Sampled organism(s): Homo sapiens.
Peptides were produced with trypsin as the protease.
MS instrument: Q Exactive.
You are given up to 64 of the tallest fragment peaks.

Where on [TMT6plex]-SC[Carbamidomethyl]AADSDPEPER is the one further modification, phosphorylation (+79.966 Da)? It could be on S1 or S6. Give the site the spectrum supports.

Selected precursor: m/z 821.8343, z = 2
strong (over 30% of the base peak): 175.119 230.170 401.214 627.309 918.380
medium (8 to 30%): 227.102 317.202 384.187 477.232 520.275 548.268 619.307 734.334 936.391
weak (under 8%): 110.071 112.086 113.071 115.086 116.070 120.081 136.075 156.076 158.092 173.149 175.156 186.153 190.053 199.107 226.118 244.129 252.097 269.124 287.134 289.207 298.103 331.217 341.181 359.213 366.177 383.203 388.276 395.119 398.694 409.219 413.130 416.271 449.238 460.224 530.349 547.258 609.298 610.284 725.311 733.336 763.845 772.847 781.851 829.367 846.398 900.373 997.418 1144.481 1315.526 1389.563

Checked against b2 at 477.232, b3 at 548.268 and b5 at 734.334: S6 fits, no fit for S1. Position of the modification: S6. Written out: [TMT6plex]-SC[Carbamidomethyl]AADS[Phospho]DPEPER.

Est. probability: 99%
Fragment matches: 627.31 y5 | 401.21 y3 | 918.38 b7-H3PO4 | 175.12 y1 | 230.17 tag ion | 384.19 y3-NH3 | 227.10 int. PE | 734.33 b5 | 548.27 b3 | 477.23 b2 | 317.20 b1 | 619.31 b4 | 520.28 a3 | 199.11 int. PE-CO | 289.21 a1 | 158.09 y1-NH3 | 449.24 a2 | 112.09 R-NH3 immonium | 772.85 p-H3PO4++ | 287.13 y2-NH3 | 1144.48 b9-H3PO4 | 610.28 y5-NH3 | 383.20 y3-H2O | 609.30 y5-H2O | 725.31 y6-NH3 | 997.42 y9-H3PO4